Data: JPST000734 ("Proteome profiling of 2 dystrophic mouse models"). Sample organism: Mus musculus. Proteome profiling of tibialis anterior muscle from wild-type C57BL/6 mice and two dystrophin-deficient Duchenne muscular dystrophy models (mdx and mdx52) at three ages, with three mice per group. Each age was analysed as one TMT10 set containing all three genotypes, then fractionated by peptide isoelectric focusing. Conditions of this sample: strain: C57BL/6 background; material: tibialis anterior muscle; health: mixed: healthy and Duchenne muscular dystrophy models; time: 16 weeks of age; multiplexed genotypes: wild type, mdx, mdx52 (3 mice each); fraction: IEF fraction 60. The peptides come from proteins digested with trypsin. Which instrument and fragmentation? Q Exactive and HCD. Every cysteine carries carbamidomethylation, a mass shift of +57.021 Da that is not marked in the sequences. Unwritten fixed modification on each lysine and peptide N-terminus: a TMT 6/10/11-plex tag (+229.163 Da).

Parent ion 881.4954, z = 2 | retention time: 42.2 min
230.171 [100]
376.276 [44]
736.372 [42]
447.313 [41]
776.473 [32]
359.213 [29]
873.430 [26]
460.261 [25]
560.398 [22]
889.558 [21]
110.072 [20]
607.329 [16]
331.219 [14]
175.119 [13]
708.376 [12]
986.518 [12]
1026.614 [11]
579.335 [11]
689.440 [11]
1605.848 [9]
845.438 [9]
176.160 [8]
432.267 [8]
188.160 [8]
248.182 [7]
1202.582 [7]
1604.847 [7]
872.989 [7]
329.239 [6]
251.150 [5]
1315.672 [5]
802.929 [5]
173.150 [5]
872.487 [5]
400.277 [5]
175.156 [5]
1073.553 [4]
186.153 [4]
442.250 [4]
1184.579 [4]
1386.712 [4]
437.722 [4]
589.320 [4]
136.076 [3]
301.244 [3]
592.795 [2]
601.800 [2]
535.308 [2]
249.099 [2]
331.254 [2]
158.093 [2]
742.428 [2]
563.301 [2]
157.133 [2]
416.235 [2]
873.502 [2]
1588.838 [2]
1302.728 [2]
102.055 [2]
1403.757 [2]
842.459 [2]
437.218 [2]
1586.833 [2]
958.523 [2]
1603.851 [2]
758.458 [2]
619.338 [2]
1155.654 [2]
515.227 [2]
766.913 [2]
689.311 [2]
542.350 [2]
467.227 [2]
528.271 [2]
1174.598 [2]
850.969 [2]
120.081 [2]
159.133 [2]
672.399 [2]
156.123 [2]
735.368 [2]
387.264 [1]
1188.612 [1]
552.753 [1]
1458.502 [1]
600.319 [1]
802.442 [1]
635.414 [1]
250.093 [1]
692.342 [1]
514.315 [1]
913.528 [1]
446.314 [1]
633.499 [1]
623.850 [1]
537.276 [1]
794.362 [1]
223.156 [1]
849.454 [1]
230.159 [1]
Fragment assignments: 376.276 y1 +K, 447.313 y2 +A, 560.398 y3 +I, 689.440 y4 +E, 776.473 y5 +S, 889.558 y6 +L, 1026.614 y7 +H, 1155.654 y8 +E, 1302.728 y9 +F, 359.213 b1 +E, 460.261 b2 +T, 607.329 b3 +F, 736.372 b4 +E, 873.430 b5 +H, 437.218 b5++, 986.518 b6 +L, 1073.553 b7 +S, 537.276 b7++, 1202.582 b8 +E, 601.800 b8++, 1315.672 b9 +I, 1386.712 b10 +A, 758.458 y5-H2O, 442.250 b2-H2O, 589.320 b3-H2O, 528.271 b7-H2O++, 1184.579 b8-H2O, 592.795 b8-H2O++, 331.219 a1, 432.267 a2, 579.335 a3, 708.376 a4, 845.438 a5, 958.523 a6, 1174.598 a8, 872.487 precursor-H2O++, 223.156 int HL-CO, 251.150 int HL, 467.227 int EHLS, 515.227 int TFEH, 102.055 imm. E, 110.072 imm. H, 120.081 imm. F, 230.171 whole tag, 872.989 precursor-H2O++ isotope
Candidate sequences:
* ETFEHLSEIAK: 0.99
PTMs: only the fixed ones
Theoretical neutral mass: 1760.9714 Da
Precursor error: +2.7 ppm
Backbone bonds with an ion: 10 of 10
Protein match: D-aspartate oxidase (Ddo, Q922Z0)
Position in protein: 70-80
Species: Mus musculus
Neutral mass: 1760.976 Da
Order not shown by the fragments: none